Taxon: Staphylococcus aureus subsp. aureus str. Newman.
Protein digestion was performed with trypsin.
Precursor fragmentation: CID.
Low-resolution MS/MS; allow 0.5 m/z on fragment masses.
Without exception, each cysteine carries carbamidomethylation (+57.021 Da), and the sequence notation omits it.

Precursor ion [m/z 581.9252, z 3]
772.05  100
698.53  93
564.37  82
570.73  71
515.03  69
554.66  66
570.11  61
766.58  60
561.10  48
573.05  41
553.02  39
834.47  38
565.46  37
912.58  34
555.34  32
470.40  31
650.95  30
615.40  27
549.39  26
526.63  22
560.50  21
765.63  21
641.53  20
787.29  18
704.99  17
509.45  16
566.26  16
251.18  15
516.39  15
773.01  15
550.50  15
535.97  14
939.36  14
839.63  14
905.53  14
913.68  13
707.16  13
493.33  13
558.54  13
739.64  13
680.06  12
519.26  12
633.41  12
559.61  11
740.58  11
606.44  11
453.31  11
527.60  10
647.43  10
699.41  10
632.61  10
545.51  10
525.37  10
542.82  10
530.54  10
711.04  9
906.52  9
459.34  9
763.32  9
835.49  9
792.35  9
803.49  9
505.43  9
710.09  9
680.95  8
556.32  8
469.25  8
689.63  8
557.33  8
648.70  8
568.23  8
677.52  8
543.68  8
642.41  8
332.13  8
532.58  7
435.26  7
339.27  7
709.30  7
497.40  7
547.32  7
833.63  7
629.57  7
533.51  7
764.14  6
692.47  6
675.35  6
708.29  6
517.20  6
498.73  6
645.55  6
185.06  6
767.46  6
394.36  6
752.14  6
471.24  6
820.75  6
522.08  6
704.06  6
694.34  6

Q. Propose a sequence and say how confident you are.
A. SNM(+15.99)NQTIM(+15.99)DAFHFR
How sure: 99%

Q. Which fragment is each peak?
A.
- 185.06: b2-17
- 332.13: b3-17
- 339.27: y5^2
- 394.36: b7-18^2
- 459.34: y3
- 470.40: y7^2
- 515.03: y12^3
- 553.02: y13^3
- 570.11: b10^2
- 606.44: y4
- 641.53: y10^2
- 677.52: y5
- 698.53: y11^2
- 772.05: y12^2
- 792.35: y6
- 939.36: y7

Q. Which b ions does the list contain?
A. b10.

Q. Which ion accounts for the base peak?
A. The peak at m/z 772.05 comes from y12^2, that is, the last 12 residues (MNQTIMDAFHFR), charge 2+.

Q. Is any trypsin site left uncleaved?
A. No missed cleavages.

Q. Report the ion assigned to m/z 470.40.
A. It is y7^2 at m/z 470.40: the last 7 residues (MDAFHFR), charge 2+.